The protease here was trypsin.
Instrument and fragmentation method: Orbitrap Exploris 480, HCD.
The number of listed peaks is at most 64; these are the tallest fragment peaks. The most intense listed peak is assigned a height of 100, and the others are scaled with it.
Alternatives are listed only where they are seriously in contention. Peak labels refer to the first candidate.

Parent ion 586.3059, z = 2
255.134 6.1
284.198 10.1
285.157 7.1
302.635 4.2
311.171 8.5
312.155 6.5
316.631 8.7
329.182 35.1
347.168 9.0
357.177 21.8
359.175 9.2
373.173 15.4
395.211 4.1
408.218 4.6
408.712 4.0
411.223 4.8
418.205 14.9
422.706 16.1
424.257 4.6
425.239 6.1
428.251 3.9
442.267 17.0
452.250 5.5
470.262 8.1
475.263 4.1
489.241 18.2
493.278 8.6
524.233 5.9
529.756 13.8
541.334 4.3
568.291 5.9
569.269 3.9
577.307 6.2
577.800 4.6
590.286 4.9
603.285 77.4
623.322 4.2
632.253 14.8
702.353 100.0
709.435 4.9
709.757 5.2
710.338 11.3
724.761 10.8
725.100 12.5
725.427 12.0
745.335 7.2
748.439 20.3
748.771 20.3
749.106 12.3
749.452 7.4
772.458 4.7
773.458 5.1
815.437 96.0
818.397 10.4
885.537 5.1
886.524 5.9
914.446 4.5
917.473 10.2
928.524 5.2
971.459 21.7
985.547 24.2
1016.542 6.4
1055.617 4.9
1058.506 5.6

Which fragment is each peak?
{"347.17": "y3", "418.21": "y4", "489.24": "y5", "603.29": "y6", "702.35": "y7", "815.44": "y8", "408.22": "y8++", "928.52": "y9", "985.55": "y10", "493.28": "y10++", "357.18": "b4", "470.26": "b5", "452.25": "b5-H2O", "329.18": "a4", "442.27": "a5", "577.31": "precursor-H2O++", "577.80": "precursor-NH3++", "284.20": "internal GLL", "285.16": "internal VNA"}

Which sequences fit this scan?
GEGLLVNAAGDR
P(correct): 0.99
Lower-ranked matches: none in contention

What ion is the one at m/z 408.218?
That's y8++ at m/z 408.218, in other words the last 8 residues (LVNAAGDR), charge 2+.

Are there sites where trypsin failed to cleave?
No site was missed.

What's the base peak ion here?
The annotation at m/z 702.353 is y7, which stands for the last 7 residues (VNAAGDR), charge 1+.